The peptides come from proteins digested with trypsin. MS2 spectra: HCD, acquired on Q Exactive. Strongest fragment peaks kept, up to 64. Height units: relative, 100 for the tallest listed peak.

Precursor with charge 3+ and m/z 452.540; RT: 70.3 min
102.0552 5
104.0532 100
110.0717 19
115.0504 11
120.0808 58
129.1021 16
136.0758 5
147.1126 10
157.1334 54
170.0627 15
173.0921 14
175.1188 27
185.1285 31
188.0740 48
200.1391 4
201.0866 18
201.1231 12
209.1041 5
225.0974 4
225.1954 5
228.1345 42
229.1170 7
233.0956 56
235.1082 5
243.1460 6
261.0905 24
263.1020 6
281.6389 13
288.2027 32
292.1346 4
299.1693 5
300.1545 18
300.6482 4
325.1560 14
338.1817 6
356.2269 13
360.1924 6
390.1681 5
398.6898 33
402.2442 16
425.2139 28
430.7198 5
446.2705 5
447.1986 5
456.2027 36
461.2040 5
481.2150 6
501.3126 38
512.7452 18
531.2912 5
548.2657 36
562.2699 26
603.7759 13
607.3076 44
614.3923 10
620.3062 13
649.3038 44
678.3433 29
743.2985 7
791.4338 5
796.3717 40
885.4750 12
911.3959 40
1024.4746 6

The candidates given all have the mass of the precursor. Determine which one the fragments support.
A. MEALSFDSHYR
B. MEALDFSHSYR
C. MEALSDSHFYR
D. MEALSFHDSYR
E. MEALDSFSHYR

B
How many b and y ions does each candidate match? 10 for A, 15 for B, 8 for C, 9 for D and 12 for E.

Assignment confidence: 99%
Annotation: y1 at 175.1188; y2 at 338.1817; y3 at 425.2139; y4 at 562.2699; y4++ at 281.6389; y5 at 649.3038; y5++ at 325.1560; y6 at 796.3717; y6++ at 398.6898; y7 at 911.3959; y7++ at 456.2027; y8 at 1024.4746; y8++ at 512.7452; y9++ at 548.2657; b2 at 261.0905; y7-H2O++ at 447.1986; y10-H2O++ at 603.7759; a2 at 233.0956; internal AL-CO at 157.1334; internal EA-CO at 173.0921; internal AL at 185.1285; internal EA at 201.0866; internal LD-CO at 201.1231; internal SH at 225.0974; internal LD at 229.1170; internal FS at 235.1082; internal DF at 263.1020; internal ALD at 300.1545; immonium E at 102.0552; immonium M at 104.0532; immonium H at 110.0717; immonium F at 120.0808; immonium Y at 136.0758